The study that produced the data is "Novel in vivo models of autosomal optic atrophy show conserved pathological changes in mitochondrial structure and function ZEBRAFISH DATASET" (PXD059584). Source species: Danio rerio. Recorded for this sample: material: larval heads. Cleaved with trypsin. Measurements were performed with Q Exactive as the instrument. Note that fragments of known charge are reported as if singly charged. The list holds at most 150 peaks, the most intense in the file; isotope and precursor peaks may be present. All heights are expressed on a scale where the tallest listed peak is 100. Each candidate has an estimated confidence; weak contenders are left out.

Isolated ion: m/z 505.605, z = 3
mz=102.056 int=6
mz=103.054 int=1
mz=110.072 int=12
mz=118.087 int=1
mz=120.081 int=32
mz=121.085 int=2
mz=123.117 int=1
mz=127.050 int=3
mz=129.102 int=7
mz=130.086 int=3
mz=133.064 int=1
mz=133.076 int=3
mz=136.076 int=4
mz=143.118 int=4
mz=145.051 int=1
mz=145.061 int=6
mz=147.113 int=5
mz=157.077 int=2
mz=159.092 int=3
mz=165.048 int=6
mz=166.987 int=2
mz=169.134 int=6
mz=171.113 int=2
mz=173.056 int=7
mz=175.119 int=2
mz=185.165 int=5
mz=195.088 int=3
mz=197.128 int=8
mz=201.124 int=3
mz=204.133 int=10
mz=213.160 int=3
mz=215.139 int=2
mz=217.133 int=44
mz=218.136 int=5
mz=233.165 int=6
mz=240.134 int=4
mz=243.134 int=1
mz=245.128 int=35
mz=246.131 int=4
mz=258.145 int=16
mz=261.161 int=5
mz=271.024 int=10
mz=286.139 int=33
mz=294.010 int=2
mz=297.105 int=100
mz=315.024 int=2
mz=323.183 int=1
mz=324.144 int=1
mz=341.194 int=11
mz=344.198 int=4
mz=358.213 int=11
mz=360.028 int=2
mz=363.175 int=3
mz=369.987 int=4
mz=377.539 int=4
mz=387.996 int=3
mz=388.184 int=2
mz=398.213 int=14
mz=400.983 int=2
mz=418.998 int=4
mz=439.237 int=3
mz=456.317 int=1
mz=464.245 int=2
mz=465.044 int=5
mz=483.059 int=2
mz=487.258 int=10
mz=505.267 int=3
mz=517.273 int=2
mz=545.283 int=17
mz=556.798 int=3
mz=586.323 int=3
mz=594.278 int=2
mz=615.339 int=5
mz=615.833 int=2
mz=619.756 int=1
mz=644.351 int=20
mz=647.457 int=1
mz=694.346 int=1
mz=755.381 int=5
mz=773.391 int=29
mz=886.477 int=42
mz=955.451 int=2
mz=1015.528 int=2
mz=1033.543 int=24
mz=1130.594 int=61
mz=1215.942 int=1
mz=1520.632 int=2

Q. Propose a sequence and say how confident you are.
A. DGIVPFLEVFGHGK (0.99)

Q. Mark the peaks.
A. Imm-E 102.06 | Imm-H 110.07 | Imm-F 120.08 | Imm-F isotope 121.09 | y1-H2O 129.10 | y1-NH3 130.09 | int. GI-CO 143.12 | a2 145.06 | y1 147.11 | int. VP-CO 169.13 | int. GI 171.11 | b2 173.06 | int. IV-CO 185.17 | int. GH 195.09 | int. VP 197.13 | y2 204.13 | int. IV 213.16 | int. LE-CO 215.14 | int. PF-CO 217.13 | int. PF-CO isotope 218.14 | int. FL-CO 233.17 | int. LE 243.13 | int. PF 245.13 | int. PF isotope 246.13 | a3 258.15 | int. FL 261.16 | b3 286.14 | y3-H2O 323.18 | y3 341.19 | int. VPF 344.20 | int. PFL 358.21 | y4 398.21 | b5-H2O 464.25 | int. PFLE 487.26 | y9²⁺ 517.27 | y5 545.28 | y10-H2O²⁺ 556.80 | int. PFLEV 586.32 | y11²⁺ 615.34 | y6 644.35 | y7-H2O 755.38 | y7 773.39 | y8 886.48 | y9-H2O 1015.53 | y9 1033.54 | y10 1130.59

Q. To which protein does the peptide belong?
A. Solute carrier family 12 member 7 isoform X1 (slc12a7b, A0A8M2BA14), residues 551 to 564.

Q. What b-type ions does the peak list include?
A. b2 and b3.